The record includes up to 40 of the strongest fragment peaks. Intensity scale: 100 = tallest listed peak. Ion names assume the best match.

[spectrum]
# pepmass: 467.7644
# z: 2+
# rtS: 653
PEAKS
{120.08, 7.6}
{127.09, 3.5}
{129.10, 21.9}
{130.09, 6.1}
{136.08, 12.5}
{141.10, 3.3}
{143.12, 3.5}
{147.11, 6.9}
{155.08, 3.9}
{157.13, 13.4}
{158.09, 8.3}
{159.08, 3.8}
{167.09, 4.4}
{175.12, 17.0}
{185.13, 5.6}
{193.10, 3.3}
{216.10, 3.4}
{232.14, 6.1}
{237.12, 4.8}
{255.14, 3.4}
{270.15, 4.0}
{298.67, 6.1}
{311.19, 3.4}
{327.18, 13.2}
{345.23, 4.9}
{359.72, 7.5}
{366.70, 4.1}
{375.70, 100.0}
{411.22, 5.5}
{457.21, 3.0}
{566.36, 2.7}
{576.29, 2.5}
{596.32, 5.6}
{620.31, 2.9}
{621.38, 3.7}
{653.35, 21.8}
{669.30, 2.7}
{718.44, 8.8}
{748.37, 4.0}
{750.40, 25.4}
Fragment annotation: [(175.12, "y1"), (232.14, "y2"), (345.23, "y3"), (270.15, "y4(2+)"), (596.32, "y5"), (298.67, "y5(2+)"), (653.35, "y6"), (327.18, "y6(2+)"), (750.40, "y7"), (375.70, "y7(2+)"), (411.22, "y8(2+)"), (185.13, "b2"), (158.09, "y1-NH3"), (157.13, "a2"), (127.09, "internal PG-CO"), (155.08, "internal PG"), (576.29, "internal PGGH[+57.0215]LG")]
ID: LAPGGH[+57.0215]LGR (0.90)
Molecular formula: C40H67N15O11 | Theoretical neutral mass: 933.5144 Da | Precursor error: -0.2 ppm | Explained intensity: 66% | Cleavages seen: 8 of 8

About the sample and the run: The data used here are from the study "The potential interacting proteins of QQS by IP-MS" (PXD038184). Organism(s): Arabidopsis thaliana. Experimental condition: material: anthers; time: flower stage 12-15; extract: immunoprecipitate. Digest: trypsin. Instrument: LTQ; fragmentation: HCD.